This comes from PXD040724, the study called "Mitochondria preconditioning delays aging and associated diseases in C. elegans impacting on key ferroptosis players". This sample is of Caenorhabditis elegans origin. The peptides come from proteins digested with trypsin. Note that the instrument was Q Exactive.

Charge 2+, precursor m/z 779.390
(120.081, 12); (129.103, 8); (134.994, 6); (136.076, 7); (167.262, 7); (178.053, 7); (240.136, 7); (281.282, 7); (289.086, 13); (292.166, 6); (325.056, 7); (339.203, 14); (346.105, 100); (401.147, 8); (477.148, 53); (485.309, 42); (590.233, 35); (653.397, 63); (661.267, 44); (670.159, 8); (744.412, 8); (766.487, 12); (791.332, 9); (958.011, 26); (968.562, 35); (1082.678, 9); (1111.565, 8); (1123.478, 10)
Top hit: [Acetyl]-MDGMIAMLPAPLQK (90%)
PTMs: acetylation on the N-terminus
Elemental formula: C68H116N16O19S3
Matched intensity: 73%
Taxon: Caenorhabditis elegans
Fragment annotation: 485.309 y4; 653.397 y6 +PA; 766.487 y7 +L; 968.562 y9 +AM; 289.086 b2 +[Acetyl]-MD; 346.105 b3 +G; 477.148 b4 +M; 590.233 b5 +I; 661.267 b6 +A; 129.103 y1-H2O; 339.203 internal PLQ